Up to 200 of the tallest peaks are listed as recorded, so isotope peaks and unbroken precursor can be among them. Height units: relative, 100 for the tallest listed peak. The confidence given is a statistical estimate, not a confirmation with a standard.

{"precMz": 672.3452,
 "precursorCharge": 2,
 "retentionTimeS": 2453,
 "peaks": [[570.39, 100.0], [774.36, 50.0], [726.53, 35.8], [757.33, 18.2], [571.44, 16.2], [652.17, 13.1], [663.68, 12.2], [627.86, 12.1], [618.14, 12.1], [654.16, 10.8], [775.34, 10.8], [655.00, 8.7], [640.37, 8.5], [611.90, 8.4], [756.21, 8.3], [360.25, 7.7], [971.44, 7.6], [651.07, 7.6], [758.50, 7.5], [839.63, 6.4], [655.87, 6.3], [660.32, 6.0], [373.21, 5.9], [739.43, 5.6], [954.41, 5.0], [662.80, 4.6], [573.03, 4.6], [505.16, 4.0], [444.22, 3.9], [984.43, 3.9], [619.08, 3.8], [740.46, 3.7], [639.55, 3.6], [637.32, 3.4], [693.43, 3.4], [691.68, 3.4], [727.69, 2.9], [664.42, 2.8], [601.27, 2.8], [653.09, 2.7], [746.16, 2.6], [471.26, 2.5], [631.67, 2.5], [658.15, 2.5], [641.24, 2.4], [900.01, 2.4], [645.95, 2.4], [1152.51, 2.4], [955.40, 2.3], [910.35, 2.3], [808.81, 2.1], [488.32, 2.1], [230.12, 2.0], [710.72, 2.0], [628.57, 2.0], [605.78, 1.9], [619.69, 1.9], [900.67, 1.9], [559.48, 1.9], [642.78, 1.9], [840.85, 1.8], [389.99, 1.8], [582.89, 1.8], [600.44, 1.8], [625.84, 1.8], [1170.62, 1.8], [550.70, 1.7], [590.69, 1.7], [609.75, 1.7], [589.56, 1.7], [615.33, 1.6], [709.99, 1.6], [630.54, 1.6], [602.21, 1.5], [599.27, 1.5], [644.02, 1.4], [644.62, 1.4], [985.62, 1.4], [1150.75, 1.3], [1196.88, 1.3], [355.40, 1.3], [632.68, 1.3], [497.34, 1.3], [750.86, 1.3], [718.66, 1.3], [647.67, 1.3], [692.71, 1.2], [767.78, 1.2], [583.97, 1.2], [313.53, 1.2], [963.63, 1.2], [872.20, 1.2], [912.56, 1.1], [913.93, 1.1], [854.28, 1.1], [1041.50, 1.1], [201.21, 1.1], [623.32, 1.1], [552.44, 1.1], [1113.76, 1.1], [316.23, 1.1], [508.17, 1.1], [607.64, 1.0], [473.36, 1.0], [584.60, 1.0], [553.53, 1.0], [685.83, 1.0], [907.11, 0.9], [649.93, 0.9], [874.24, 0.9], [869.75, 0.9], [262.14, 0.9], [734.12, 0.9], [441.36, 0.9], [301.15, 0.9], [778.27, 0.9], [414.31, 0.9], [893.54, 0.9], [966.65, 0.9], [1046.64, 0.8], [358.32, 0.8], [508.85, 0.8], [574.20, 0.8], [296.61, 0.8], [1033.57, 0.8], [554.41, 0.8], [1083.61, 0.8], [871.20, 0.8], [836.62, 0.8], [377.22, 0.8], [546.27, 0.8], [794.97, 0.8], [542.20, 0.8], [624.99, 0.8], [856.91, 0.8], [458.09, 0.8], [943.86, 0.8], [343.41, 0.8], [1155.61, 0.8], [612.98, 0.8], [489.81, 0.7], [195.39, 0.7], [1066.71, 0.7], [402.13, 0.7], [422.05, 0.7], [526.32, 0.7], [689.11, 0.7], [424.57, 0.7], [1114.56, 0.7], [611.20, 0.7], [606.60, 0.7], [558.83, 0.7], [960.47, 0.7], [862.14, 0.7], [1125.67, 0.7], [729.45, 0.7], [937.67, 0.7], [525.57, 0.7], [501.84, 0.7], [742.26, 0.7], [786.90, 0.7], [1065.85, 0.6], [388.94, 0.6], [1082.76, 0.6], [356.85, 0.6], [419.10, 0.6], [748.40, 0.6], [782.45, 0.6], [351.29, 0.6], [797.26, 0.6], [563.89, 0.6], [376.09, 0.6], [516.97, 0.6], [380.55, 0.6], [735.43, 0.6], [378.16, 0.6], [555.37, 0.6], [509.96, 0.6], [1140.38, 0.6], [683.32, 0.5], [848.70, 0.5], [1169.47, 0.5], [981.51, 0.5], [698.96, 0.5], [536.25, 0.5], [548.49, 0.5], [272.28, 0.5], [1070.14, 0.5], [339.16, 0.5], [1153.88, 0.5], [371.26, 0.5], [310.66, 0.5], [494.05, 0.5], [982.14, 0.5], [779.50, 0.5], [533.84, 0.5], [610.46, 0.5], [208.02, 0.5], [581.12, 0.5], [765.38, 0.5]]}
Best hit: M[Oxidation]NQDIGVPLGQR
Certainty: 0.99
Chemical formula: C55H94N18O19S; Theoretical neutral mass: 1342.6663 Da; Mass error: +7.1 ppm; Share of listed intensity explained: 51%; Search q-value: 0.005; Stretches of unproven order: M1-D4, G6-V7, P8-L9, G10-R12
Fragment assignments: 360.25 = y3; 570.39 = y5; 726.53 = y7; 839.63 = y8; 505.16 = b4; 618.14 = b5; 774.36 = b7; 984.43 = b9; 373.21 = b3-NH3; 488.32 = b4-NH3; 601.27 = b5-NH3; 658.15 = b6-NH3; 756.21 = b7-H2O; 757.33 = b7-NH3; 1152.51 = b11-NH3; 663.68 = precursor-H2O(2+); 571.44 = y5 M+1; 619.08 = b5 M+1; 727.69 = y7 M+1; 758.50 = b7-NH3 M+1; 775.34 = b7 M+1; 985.62 = b9 M+1

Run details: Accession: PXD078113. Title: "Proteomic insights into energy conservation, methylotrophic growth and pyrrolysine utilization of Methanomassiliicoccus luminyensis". The sample material stems from Methanomassiliicoccus luminyensis B10. Recorded for this sample: strain: B10 (DSM 25720); material: cell pellet; medium: Mpt1 medium with 16.7 mM trimethylamine; setting: anoxic batch culture, H2/CO2 80:20, 37 °C, dark; time: early exponential growth phase; extract: whole-cell protein, SDS-PAGE in-gel digest. Proteolytic enzyme: trypsin. Instrument and fragmentation method: LTQ Orbitrap, CID. MS2 resolution: low (0.5 m/z tolerance).